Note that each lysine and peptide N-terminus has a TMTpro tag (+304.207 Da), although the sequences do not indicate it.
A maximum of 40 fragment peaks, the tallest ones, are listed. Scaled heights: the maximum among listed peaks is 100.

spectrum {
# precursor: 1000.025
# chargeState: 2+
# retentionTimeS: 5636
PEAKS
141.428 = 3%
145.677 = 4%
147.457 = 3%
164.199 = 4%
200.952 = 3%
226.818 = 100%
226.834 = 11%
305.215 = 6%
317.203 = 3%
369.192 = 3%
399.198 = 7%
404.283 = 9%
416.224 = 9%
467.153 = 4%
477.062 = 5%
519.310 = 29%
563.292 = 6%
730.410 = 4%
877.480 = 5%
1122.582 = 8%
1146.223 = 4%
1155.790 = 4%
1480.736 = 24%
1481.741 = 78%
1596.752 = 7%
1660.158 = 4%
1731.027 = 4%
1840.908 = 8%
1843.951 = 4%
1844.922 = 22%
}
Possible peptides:
* VDPNFPFAMLFPGSR (confidence 90%)
Chemical formula: C88[13C]7H140N20[15N]2O23S
Cleavages seen: 6 of 14
Precursor neutral mass: 1998.035 Da
Residues the ladder does not order: P3-N4, P6-L10, P12-R15
What each peak is:
305.215 → cleaved tag
399.198 → y4-17
404.283 → b1
416.224 → y4
519.310 → b2
563.292 → y5
730.410 → b4
877.480 → b5
1122.582 → y10
1480.736 → y13

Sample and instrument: Enzymatic digestion was performed using trypsin. Mass spectrometer: Orbitrap Fusion Lumos.